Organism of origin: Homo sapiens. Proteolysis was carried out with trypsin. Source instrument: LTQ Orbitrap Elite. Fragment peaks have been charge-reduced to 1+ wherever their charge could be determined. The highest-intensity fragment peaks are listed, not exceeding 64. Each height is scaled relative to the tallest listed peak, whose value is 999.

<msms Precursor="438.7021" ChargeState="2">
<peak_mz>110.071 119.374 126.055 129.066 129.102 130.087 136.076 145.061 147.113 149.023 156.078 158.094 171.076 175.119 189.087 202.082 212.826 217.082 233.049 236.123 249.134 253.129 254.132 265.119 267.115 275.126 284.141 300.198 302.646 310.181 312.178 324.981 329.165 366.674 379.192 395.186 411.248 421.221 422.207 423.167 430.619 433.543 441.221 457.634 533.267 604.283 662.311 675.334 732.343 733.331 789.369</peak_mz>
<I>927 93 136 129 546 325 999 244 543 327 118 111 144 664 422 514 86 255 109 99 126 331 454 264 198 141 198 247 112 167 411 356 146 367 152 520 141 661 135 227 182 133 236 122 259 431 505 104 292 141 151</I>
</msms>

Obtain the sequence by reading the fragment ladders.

The precursor has m/z 438.7021 and charge 2+, which gives a neutral mass of 875.390 Da.

The y series goes from the C-terminus, and its starting value is water plus a proton (19.018):
y1 175.119: +156.101 = R
y2 312.178: +137.059 = H
y3 441.221: +129.043 = E
y4 604.283: +163.062 = Y
y? 732.343: +128.060 = possibly Q, or A + G (order not shown)
y? 789.369: +57.026 = G
From the final y ion to the full peptide (MH+): 87.03 = S

b series, N-terminal end first, starting from the mass of a proton (1.007):
b2 145.061: +144.054 = possibly G + S (order not shown)
b3 202.082: +57.021 = G

Joining the ladders at b 202.082 and y 604.283: 71.04 = A

The assignment is SGGAYEHR, and calculation gives its mass as 875.389 Da.

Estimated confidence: 99%
Assigned peaks: imm. Y 136.076, imm. H 110.071, y1 175.119, y7^2 395.186, b3 202.082, y4 604.283, y2 312.178, y6^2 366.674, y6 732.343, b2 145.061, y3 441.221, y7 789.369, int. GA 129.066, y4^2 302.646, y1-17 158.094